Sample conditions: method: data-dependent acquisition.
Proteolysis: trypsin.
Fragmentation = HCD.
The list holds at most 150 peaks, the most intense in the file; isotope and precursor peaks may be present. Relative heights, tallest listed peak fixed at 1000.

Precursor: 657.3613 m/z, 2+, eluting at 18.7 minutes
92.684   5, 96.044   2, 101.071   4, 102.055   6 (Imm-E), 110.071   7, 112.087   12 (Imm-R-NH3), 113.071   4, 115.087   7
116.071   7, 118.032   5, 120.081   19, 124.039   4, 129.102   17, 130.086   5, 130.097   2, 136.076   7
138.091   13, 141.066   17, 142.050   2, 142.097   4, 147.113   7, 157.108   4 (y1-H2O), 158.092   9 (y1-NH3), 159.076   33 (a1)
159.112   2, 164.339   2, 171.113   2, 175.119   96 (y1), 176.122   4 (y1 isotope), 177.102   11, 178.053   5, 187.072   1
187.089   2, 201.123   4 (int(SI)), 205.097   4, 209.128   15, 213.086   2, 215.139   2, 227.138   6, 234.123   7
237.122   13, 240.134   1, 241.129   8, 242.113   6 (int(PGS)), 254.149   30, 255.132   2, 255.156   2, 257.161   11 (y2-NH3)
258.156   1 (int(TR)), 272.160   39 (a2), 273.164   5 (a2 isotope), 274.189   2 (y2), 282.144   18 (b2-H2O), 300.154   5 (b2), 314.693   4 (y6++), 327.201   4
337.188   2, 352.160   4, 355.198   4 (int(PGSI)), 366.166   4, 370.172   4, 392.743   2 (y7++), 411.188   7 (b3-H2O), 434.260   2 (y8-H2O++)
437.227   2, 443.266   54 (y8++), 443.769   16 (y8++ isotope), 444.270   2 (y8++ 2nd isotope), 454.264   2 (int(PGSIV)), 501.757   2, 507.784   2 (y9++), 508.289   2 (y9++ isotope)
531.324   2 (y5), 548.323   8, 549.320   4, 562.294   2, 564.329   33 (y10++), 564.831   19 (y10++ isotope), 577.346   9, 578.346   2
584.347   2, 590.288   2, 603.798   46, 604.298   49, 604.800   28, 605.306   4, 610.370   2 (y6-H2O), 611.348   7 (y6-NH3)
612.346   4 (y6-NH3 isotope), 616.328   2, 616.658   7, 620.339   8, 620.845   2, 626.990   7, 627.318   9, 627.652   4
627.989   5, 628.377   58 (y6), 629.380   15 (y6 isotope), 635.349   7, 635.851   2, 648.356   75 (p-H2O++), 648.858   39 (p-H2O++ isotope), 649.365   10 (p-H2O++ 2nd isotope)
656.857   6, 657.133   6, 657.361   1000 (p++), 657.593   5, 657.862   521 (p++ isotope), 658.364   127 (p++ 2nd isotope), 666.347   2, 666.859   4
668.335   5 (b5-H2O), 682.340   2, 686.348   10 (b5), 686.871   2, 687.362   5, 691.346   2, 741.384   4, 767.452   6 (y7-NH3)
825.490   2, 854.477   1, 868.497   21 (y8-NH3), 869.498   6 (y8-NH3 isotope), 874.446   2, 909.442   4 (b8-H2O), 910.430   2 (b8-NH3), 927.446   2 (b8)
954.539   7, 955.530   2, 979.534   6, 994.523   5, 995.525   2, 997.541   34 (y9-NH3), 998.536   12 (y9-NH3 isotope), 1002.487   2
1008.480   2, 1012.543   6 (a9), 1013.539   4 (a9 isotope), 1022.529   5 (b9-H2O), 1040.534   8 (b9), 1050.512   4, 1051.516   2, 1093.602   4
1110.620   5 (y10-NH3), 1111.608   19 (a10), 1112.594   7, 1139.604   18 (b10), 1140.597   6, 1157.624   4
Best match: E(+57.02)IETRPGSIVR 0.65; or (+57.02)-EIETRPGSIVR 0.25
Localization is not certain.
Neutral mass: 1312.708 Da